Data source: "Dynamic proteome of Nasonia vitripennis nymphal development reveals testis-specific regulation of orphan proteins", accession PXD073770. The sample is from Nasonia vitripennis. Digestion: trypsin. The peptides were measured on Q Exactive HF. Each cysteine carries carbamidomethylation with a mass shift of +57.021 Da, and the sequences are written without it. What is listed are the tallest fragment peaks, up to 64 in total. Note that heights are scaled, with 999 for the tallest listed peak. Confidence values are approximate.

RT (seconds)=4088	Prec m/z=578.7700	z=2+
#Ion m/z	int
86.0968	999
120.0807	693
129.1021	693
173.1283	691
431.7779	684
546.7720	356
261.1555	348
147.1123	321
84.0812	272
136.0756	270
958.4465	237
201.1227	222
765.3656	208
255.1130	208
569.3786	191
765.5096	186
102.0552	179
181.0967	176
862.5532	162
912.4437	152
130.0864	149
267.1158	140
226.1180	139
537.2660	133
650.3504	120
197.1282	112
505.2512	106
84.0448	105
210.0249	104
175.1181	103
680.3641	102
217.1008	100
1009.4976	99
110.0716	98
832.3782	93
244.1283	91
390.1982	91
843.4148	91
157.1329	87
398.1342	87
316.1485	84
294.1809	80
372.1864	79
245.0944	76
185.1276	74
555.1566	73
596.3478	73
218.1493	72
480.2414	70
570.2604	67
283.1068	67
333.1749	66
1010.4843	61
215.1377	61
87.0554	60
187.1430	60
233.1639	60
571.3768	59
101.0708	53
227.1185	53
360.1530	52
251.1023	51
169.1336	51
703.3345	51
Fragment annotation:
147.1123 → y(1) +K
261.1555 → y(2) +N
390.1982 → y(3) +E
537.2660 → y(4) +F
650.3504 → y(5) +L
912.4437 → y(7) +FD
1009.4976 → y(8) +P
505.2512 → y(8)²⁺
245.0944 → b(2) +M(ox)P
129.1021 → y(1)-H2O
130.0864 → y(1)-NH3
244.1283 → y(2)-NH3
372.1864 → y(3)-H2O
181.0967 → b(2)-CH4SO
217.1008 → a(2)
546.7720 → parent-CH4SO²⁺
570.2604 → parent-NH3²⁺
360.1530 → int PFD
84.0448 → Imm-E-H2O
84.0812 → Imm-K-NH3
86.0968 → Imm-L/I
87.0554 → Imm-N
102.0552 → Imm-E
120.0807 → Imm-F
Peptide call: M(ox)PFDLFENK
Certainty: 99%
Modified residues: oxidation on M1
Molecular formula: C53H77N11O16S
Calculated mass: 1155.5270 Da
Error: -1.4 ppm
Explained intensity: 50%
Bonds covered: 7 of 8
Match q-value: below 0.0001
Protein: Heat shock protein 83 (A0A7M7GKI1)
Location: 339-347
Neutral mass: 1155.525 Da
Order taken from the database: F3-D4